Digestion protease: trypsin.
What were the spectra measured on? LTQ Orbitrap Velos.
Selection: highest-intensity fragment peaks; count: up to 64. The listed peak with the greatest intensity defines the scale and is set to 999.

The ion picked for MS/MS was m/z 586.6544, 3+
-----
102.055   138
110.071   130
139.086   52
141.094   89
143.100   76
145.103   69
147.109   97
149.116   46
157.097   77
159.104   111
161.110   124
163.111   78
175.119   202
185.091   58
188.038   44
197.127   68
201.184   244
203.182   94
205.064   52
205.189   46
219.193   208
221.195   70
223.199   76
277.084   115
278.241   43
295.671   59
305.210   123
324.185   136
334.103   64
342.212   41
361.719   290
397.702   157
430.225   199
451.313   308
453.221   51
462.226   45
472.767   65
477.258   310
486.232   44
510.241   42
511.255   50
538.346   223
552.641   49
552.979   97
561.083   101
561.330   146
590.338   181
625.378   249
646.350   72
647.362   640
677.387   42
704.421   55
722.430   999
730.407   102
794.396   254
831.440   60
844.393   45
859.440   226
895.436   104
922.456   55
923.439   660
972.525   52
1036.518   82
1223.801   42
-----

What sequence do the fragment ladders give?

Charge 3+ and m/z 586.6544 put the neutral mass of the precursor at 1756.941 Da.

The y-ion series, read from the C-terminus, with a start of 19.018 (water plus a proton):
y1 451.313: +432.295 = K(+304.21)
y2 538.346: +87.033 = S
y3 625.378: +87.032 = S
y4 722.430: +97.052 = P
Subtracting the last y ion from MH+: 1035.52 = a stretch of undetermined residues

The b series is read from the N-terminus and starts from a proton (1.007):
b2 477.258: +476.251 = possibly D + G, after taking off the terminal +304.21
b3 590.338: +113.080 = L/I
b4 647.362: +57.024 = G
b5 794.396: +147.034 = M(+15.99)
b6 923.439: +129.043 = E
b7 1036.518: +113.079 = L/I

Together the steps give [476.251 Da]LGM[+15.9949]ELPSSK[+304.2054], with each open stretch written as its mass. Leu and Ile weigh the same, so both are written L.

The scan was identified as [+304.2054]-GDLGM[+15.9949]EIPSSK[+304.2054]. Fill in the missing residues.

Gap 476.251 -> [+304.2054]-GD (476.254)
Calculated mass 1756.949 Da; observed 1756.941 Da.

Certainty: almost certain, 99%
Fragment ions:
- 722.430: y4
- 923.439: b6
- 647.362: b4
- 477.258: b2
- 451.313: y1
- 361.719: y4(2+)
- 794.396: b5
- 625.378: y3
- 859.440: b6-CH4SO
- 538.346: y2
- 590.338: b3
- 102.055: imm. E
- 305.210: tag ion
- 277.084: internal-M[+15.9949]E
- 1036.518: b7
- 157.097: internal-PS-CO
- 334.103: internal-GM[+15.9949]E
- 185.091: internal-PS
- 704.421: y4-H2O
- 972.525: b7-CH4SO
- 205.064: internal-GM[+15.9949]